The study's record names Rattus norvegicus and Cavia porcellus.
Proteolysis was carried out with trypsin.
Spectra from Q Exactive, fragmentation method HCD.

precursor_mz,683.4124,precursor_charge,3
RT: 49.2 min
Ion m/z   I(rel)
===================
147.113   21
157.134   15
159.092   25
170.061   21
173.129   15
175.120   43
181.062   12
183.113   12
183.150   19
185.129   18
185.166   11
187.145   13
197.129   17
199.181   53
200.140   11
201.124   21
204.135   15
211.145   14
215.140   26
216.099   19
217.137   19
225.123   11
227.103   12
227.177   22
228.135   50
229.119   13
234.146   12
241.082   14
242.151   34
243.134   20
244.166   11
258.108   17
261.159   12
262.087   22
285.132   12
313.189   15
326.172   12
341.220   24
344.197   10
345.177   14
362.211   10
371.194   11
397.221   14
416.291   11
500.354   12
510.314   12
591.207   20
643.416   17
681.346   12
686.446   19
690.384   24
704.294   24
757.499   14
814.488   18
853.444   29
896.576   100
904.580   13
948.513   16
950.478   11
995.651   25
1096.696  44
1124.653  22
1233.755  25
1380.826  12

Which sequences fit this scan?
ILQALEFHTVPLWLLVR
Reliability: 99%
Lower-ranked matches: n/a

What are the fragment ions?
y1 (175.120); y4 (500.354); y5 (686.446); y7 (896.576); y8 (995.651); y9 (1096.696); y10 (1233.755); y11 (1380.826); b2 (227.177); a2 (199.181); internal LQA (313.189); internal PLWL (510.314); imm(W) (159.092)

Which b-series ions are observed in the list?
b2.

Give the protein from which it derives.
Galectin 3 binding protein (LGALS3BP, H0W333, Cavia porcellus), residues 399 to 415.

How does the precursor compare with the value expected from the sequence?
Theoretical m/z = 683.4067, thus error = +8.3 ppm.

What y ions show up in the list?
y1, y4, y5, y7, y8, y9, y10 and y11.